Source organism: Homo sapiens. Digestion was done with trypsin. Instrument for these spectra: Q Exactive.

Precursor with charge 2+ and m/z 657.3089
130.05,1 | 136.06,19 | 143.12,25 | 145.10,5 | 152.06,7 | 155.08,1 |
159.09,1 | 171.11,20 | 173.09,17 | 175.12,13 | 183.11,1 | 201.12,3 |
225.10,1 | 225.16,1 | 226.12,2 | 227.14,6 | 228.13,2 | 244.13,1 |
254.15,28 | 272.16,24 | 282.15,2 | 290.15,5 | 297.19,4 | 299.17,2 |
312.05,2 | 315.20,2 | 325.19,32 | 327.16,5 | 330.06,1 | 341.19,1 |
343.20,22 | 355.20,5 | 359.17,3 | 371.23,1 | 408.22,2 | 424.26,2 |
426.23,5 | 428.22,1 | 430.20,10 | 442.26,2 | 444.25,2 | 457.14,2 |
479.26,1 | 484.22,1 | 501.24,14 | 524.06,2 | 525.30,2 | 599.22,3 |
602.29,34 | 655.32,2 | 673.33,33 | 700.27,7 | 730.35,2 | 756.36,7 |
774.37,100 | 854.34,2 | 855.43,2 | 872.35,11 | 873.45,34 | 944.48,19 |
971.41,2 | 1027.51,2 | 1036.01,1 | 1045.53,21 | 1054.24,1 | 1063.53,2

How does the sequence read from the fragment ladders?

Neutral precursor mass: 1312.603 Da, from m/z 657.3089 at charge 2+.

y ladder as read from the C-terminus, with water plus a proton (19.018) as the base:
y1 175.12: +156.10 = R
y2 290.15: +115.03 = D
y3 457.14: +166.99 = S(+79.97)
y5 599.22: +142.08 = maybe A + A
y6 700.27: +101.05 = T
y8 872.35: +172.08 = a gap that fits A + T (order open)
y9 971.41: +99.06 = V
The gap from the last y ion to the whole peptide (MH+) is 342.20, which corresponds to residues not identified by this step

Start at 1.007 (a proton) and follow the b series from the N-terminus:
b2 171.11: +170.10 = a gap that fits A + V, or G + L/I (order open)
b3 272.16: +101.05 = T
b4 343.20: +71.04 = A
b5 442.26: +99.06 = V

These steps get as far as [170.10]TAV[172.08]T[142.08]S[Phospho]DR, leaving the gaps open.

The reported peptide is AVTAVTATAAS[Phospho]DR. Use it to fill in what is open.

170.10 Da is AV, whose residues add up to 170.106.
172.08 Da is TA, whose residues add up to 172.085.
142.08 Da is AA, whose residues add up to 142.074.
Whole peptide: calculated 1312.602 Da, measured 1312.603.

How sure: 0.99
Marked peaks: y1 175.12; y2 290.15; y3 457.14; y5 599.22; y6 700.27; y8 872.35; y9 971.41; b2 171.11; b3 272.16; b4 343.20; b5 442.26; y3-H3PO4 359.17; y4-H3PO4 430.20; y5-H3PO4 501.24; y6-H3PO4 602.29; y7-H3PO4 673.33; y8-H3PO4 774.37; y8-H2O 854.34; y9-H3PO4 873.45; y10-H3PO4 944.48; y11-H3PO4 1045.53; b3-H2O 254.15; b4-H2O 325.19; b5-H2O 424.26; b6-H2O 525.30; a2 143.12; a4 315.20; int TA-CO 145.10; int TA-H2O 155.08; int TA 173.09; int VT-H2O 183.11; int VT 201.12; int ATA-H2O 226.12; int ATA 244.13; int VTAV 371.23